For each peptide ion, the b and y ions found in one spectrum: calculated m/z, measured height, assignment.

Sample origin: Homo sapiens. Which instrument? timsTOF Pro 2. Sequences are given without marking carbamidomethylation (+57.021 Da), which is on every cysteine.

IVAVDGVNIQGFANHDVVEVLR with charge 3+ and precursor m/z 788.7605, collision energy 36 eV
ion 213.160: 4736 "b2"
ion 284.197: 5146 "b3"
ion 383.265: 2866 "b4"
ion 498.292: 4561 "b5"
ion 555.314: 5908 "b6"
ion 576.312: 5967 "y10(2+)"
ion 615.382: 4094 "y5"
ion 678.357: 3625 "y12(2+)"
ion 714.451: 3508 "y6"
ion 742.386: 5322 "y13(2+)"
ion 768.402: 2632 "b15(2+)"
ion 798.928: 4971 "y14(2+)"
ion 829.478: 4036 "y7"
ion 855.950: 6724 "y15(2+)"
ion 905.484: 5791 "y16(2+)"
ion 933.995: 6143 "y17(2+)"
ion 966.537: 3508 "y8"
ion 991.508: 6084 "y18(2+)"
ion 1041.042: 7778 "y19(2+)"
ion 1076.561: 10000 "y20(2+)"
ion 1080.580: 2515 "y9"
ion 1126.095: 643 "y21(2+)"
ion 1151.617: 643 "y10"
ion 1355.707: 4153 "y12"
ion 1483.765: 1813 "y13"

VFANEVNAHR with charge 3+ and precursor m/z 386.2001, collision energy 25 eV
ion 318.181: 295 "b3"
ion 383.215: 3147 "y3"
ion 420.210: 4819 "y7(2+)"
ion 455.728: 2524 "y8(2+)"
ion 497.258: 10000 "y4"
ion 596.326: 5771 "y5"
ion 725.369: 2688 "y6"
ion 839.412: 1672 "y7"
ion 910.449: 1935 "y8"

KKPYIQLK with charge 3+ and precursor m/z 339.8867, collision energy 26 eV
ion 257.197: 5449 "b2"
ion 260.197: 10000 "y2"
ion 388.255: 7783 "y3"
ion 501.340: 4131 "y4"
ion 517.313: 6885 "b4"
ion 630.397: 3232 "b5"
ion 664.403: 4971 "y5"
ion 761.456: 3293 "y6"

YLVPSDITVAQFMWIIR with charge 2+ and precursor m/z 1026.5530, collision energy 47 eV
ion 277.155: 5283 "b2"
ion 376.223: 6631 "b3"
ion 401.287: 3484 "y3"
ion 587.366: 2529 "y4"
ion 675.335: 3596 "b6"
ion 718.407: 3315 "y5"
ion 788.419: 4495 "b7"
ion 865.475: 5112 "y6"
ion 889.467: 5396 "b8"
ion 988.535: 1461 "b9"
ion 993.534: 2191 "y7"
ion 1064.571: 10000 "y8"
ion 1163.639: 3540 "y9"
ion 1187.631: 3484 "b11"
ion 1264.687: 2754 "y10"
ion 1377.771: 2866 "y11"
ion 1676.883: 1461 "y14"

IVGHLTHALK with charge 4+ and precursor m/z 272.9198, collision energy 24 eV
ion 260.197: 9629 "y2"
ion 331.234: 10000 "y3"
ion 407.240: 7285 "b4"
ion 410.245: 8521 "y7(2+)"
ion 569.341: 9878 "y5"
ion 621.372: 1111 "b6"
ion 682.425: 9507 "y6"

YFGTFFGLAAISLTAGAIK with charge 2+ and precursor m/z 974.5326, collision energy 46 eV
ion 260.197: 471 "y2"
ion 311.139: 3821 "b2"
ion 368.160: 2566 "b3"
ion 388.255: 8428 "y4"
ion 459.293: 3718 "y5"
ion 469.208: 3508 "b4"
ion 560.340: 3665 "y6"
ion 616.277: 4973 "b5"
ion 673.424: 2512 "y7"
ion 760.456: 6128 "y8"
ion 763.345: 3142 "b6"
ion 820.366: 2356 "b7"
ion 873.540: 4031 "y9"
ion 933.451: 2827 "b8"
ion 944.578: 5864 "y10"
ion 1004.488: 2722 "b9"
ion 1015.615: 10000 "y11"
ion 1075.525: 1152 "b10"
ion 1128.699: 2146 "y12"
ion 1185.720: 4712 "y13"
ion 1188.609: 1780 "b11"
ion 1332.789: 2146 "y14"
ion 1479.857: 5186 "y15"

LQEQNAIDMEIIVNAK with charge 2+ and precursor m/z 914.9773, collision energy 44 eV
ion 332.193: 4631 "y3"
ion 431.261: 9580 "y4"
ion 544.345: 7368 "y5"
ion 613.294: 3369 "b5"
ion 657.429: 8525 "y6"
ion 684.331: 10000 "b6"
ion 786.472: 5894 "y7"
ion 1032.539: 4211 "y9"
ion 1043.483: 4946 "b9"
ion 1145.623: 6631 "y10"

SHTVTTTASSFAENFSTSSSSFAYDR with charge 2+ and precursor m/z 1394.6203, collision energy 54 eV
ion 526.262: 7261 "b5"
ion 627.310: 1071 "b6"
ion 728.357: 5117 "b7"
ion 799.394: 6069 "b8"
ion 886.427: 10000 "b9"
ion 1120.527: 6069 "b11"
ion 1191.564: 1071 "b12"

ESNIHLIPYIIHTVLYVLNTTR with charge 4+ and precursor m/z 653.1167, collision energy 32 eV
ion 491.257: 10000 "y4"
ion 604.341: 7104 "y5"
ion 694.352: 9033 "b6"
ion 703.410: 4473 "y6"
ion 807.436: 7632 "b7"

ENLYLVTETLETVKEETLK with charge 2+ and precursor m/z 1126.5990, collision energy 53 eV
ion 244.093: 9927 "b2"
ion 357.177: 8882 "b3"
ion 490.287: 10000 "y4"
ion 520.240: 4104 "b4"
ion 619.330: 7759 "y5"
ion 633.324: 2986 "b5"
ion 732.393: 5225 "b6"
ion 747.425: 5747 "y6"
ion 833.440: 6792 "b7"
ion 846.493: 4253 "y7"
ion 947.541: 1493 "y8"
ion 1063.531: 3359 "b9"
ion 1076.583: 4626 "y9"
ion 1189.667: 5371 "y10"
ion 1419.758: 3208 "y12"
ion 1520.805: 2388 "y13"